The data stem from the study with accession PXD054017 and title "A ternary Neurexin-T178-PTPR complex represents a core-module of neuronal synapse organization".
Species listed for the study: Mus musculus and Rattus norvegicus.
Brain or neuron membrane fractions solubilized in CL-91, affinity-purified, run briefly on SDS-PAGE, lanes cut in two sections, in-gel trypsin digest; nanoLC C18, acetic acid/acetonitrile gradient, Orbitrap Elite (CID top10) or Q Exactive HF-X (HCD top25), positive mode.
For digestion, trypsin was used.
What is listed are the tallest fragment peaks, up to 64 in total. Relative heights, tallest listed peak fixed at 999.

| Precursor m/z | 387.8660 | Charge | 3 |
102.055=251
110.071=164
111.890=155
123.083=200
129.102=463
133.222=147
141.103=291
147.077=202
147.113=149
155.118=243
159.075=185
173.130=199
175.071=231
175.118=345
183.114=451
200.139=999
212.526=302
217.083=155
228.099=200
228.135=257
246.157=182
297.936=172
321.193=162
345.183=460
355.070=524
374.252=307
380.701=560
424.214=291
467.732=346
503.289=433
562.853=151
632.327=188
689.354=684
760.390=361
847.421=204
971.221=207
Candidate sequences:
1. NLSSAGEEARK: 0.99
Modifications: none
Elemental formula: C46H80N16O19
Calculated mass: 1160.5786 Da
Cleavages seen: 8 of 10
Order not shown by the fragments: N1-L2, A9-R10
Peak identities: y1+ (147.113) | y3+ (374.252) | y4+ (503.289) | y5+ (632.327) | y6+ (689.354) | y6++ (345.183) | y7+ (760.390) | y7++ (380.701) | y8+ (847.421) | y8++ (424.214) | y9++ (467.732) | b2+ (228.135) | y1-H2O+ (129.102) | a2+ (200.139) | int. SS-CO (147.077) | int. SA (159.075) | int. SS (175.071) | E immonium (102.055)